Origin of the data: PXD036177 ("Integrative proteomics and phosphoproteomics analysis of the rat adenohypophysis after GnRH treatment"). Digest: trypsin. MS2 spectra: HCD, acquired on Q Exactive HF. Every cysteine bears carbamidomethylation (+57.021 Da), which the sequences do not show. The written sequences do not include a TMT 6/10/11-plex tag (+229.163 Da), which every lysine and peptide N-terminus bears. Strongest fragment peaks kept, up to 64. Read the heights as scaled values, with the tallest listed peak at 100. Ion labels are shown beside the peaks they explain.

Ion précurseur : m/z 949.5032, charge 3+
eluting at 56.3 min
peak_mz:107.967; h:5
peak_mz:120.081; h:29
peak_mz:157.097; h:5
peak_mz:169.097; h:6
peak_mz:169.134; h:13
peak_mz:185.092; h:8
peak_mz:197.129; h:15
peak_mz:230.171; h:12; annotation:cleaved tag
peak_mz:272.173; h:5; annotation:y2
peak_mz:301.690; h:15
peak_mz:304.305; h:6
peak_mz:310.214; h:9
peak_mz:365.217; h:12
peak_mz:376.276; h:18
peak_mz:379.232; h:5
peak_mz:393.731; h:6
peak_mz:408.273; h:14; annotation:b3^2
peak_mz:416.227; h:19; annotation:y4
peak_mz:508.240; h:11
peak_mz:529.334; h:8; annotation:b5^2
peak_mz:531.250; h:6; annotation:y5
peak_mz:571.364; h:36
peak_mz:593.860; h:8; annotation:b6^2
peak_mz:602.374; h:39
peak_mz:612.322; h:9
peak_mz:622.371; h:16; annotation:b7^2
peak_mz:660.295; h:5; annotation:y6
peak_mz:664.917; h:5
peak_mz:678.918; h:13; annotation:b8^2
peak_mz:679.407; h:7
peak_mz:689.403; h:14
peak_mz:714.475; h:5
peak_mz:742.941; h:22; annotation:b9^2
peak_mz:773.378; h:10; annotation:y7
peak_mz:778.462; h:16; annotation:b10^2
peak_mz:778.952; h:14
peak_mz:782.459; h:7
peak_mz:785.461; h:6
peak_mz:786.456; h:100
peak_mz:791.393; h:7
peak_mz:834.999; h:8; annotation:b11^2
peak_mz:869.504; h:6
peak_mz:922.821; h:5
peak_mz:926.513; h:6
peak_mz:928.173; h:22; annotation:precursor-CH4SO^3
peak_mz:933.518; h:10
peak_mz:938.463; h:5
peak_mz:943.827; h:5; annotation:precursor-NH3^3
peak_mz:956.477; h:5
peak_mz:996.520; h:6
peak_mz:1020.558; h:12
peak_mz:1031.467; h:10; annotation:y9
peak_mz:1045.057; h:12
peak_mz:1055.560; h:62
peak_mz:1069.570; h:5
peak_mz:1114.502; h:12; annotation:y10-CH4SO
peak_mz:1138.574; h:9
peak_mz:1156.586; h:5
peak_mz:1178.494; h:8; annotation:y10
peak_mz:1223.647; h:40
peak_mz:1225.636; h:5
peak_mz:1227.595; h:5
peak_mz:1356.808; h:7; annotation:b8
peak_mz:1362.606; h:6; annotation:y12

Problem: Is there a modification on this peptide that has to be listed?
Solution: Yes - oxidation on M12 and deamidation on Q13.

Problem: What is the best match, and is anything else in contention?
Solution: LKDLEEGIQALM[Oxidation]Q[Deamidated]ELEDGSPR (confidence 0.95)

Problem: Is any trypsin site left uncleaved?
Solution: 1: after K2.

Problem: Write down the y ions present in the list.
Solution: y2, y4, y5, y6, y7, y9, y10 and y12.

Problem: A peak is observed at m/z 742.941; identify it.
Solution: Ion: b9^2. m/z: 742.941. Corresponds to the first 9 residues (LKDLEEGIQ), charge 2+.

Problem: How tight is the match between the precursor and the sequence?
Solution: Theoretical m/z = 949.5001, thus error = +3.3 ppm.